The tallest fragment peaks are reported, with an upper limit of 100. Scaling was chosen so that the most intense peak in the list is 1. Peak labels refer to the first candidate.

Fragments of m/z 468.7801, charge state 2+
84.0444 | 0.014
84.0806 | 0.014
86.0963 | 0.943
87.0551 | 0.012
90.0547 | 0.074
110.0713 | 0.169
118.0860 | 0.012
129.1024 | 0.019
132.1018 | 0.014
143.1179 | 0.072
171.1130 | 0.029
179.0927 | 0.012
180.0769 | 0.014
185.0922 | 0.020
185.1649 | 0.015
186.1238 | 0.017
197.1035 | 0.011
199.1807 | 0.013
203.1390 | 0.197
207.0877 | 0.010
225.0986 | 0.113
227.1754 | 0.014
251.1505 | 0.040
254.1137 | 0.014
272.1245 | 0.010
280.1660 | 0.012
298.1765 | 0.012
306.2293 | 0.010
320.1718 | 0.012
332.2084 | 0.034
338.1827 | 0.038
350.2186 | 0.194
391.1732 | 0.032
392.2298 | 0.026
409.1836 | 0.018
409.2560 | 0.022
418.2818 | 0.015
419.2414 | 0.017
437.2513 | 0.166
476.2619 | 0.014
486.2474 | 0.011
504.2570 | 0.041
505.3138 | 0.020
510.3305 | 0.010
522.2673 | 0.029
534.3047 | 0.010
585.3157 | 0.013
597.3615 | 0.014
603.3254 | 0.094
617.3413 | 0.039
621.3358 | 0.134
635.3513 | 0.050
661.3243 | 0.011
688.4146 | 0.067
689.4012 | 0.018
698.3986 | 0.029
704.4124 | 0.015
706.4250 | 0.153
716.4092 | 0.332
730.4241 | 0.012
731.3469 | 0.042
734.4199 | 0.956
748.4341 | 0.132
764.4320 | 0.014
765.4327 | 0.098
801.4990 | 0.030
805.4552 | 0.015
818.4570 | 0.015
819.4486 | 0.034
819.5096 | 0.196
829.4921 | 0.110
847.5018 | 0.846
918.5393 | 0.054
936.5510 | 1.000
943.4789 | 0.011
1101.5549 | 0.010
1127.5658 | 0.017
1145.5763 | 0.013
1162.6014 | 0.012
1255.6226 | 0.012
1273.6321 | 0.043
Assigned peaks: [(936.5510, "prec+"), (734.4199, "b7+"), (86.0963, "imm(L/I)"), (847.5018, "b8+"), (716.4092, "b7-H2O+"), (203.1390, "y2+"), (819.5096, "a8+"), (350.2186, "b3+"), (110.0713, "imm(H)"), (437.2513, "b4+"), (706.4250, "a7+"), (621.3358, "b6+"), (225.0986, "internal HS"), (829.4921, "b8-H2O+"), (603.3254, "b6-H2O+"), (90.0547, "y1+"), (251.1505, "internal LH"), (338.1827, "internal LHS"), (332.2084, "b3-H2O+"), (409.2560, "a4+"), (185.0922, "internal SP"), (409.1836, "internal HSPS"), (419.2414, "y8++"), (185.1649, "a2+"), (227.1754, "internal LL"), (254.1137, "internal SPS-H2O"), (199.1807, "internal LL-CO"), (280.1660, "internal PSL-H2O"), (298.1765, "internal PSL"), (320.1718, "internal LHS-H2O"), (197.1035, "internal HS-CO"), (272.1245, "internal SPS"), (207.0877, "internal HS-H2O"), (534.3047, "b5+")]
First choice: VLHSPSLLA
Match confidence: 99%
Next best: -
Modified residues: none | Elemental formula: C43H73N11O12 | Calculated mass: 935.5440 Da | Mass error: +1.7 ppm | Backbone bonds with an ion: 7 of 8 | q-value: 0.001 | Protein: Divergent protein kinase domain 2A (DIPK2A, Q8NDZ4) | Protein positions: 29-37 | Neutral mass: 935.546 Da | Stretches of unproven order: L2-H3

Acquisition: Source species: Homo sapiens. Recorded for this sample: run type: fraction series; strain: SK-N-MC expressing HLA-A*02:01; material: cells; health: Ewing sarcoma; treatment: untreated; extract: HLA class I peptides (bb7.2 immunoprecipitation); fraction: 10. Digestion enzyme: none used. The experiment used Orbitrap Fusion as its mass spectrometer.